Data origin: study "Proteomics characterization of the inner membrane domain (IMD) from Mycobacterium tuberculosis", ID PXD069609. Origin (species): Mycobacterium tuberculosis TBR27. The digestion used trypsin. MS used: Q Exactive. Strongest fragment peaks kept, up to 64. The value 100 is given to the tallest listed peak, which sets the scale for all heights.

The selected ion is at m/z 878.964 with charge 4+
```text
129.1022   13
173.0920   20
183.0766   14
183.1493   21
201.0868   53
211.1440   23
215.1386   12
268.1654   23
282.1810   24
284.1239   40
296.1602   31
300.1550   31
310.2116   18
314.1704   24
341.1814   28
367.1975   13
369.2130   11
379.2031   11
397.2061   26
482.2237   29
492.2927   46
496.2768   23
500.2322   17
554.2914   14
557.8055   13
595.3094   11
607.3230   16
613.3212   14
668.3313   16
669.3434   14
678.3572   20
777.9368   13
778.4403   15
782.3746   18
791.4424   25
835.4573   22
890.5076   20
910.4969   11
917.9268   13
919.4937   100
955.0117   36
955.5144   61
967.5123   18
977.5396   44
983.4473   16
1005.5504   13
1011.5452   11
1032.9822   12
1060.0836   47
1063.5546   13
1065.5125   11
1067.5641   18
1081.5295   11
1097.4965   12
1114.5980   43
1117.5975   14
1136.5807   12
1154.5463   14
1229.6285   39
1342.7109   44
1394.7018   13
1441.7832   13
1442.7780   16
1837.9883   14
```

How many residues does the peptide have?
The peptide has 34 residues.

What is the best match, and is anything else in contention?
{"EAIADLGGNPDKVNPLAPADLVIDHSVIADLFGR": "99%"}

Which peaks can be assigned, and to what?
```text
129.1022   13 unknown
173.0920   20 a2
183.0766   14 b2-H2O
183.1493   21 PL-CO internal
201.0868   53 b2
211.1440   23 PL internal
215.1386   12 unknown
268.1654   23 unknown
282.1810   24 PLA internal
284.1239   40 PAD internal
296.1602   31 b3-H2O
300.1550   31 IAD internal
310.2116   18 unknown
314.1704   24 b3
341.1814   28 PDK internal
367.1975   13 b4-H2O
369.2130   11 unknown
379.2031   11 y3
397.2061   26 PADL internal
482.2237   29 b5-H2O
492.2927   46 y4
496.2768   23 PADLV internal
500.2322   17 b5
554.2914   14 PDKVN internal
557.8055   13 y10++
595.3094   11 b6-H2O
607.3230   16 y5
613.3212   14 b6
668.3313   16 unknown
669.3434   14 unknown
678.3572   20 y6
777.9368   13 y14++
778.4403   15 y14++ 13C
782.3746   18 unknown
791.4424   25 y7
835.4573   22 y15++
890.5076   20 y8
910.4969   11 y17-H2O++
917.9268   13 unknown
919.4937   100 y17++
955.0117   36 y18++
955.5144   61 y18++ 13C
967.5123   18 y28+++
977.5396   44 y9
983.4473   16 unknown
1005.5504   13 unknown
1011.5452   11 y19++
1032.9822   12 unknown
1060.0836   47 y20++
1063.5546   13 unknown
1065.5125   11 unknown
1067.5641   18 unknown
1081.5295   11 unknown
1097.4965   12 unknown
1114.5980   43 y10
1117.5975   14 unknown
1136.5807   12 unknown
1154.5463   14 unknown
1229.6285   39 y11
1342.7109   44 y12
1394.7018   13 b14
1441.7832   13 y13
1442.7780   16 y13 13C
1837.9883   14 y17
```

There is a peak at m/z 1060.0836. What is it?
mz=1060.0836; ion=y20++; description=the last 20 residues (PLAPADLVIDHSVIADLFGR), charge 2+

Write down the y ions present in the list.
y3, y4, y5, y6, y7, y8, y9, y10, y11, y12, y13, y14, y15, y17, y18, y19, y20 and y28.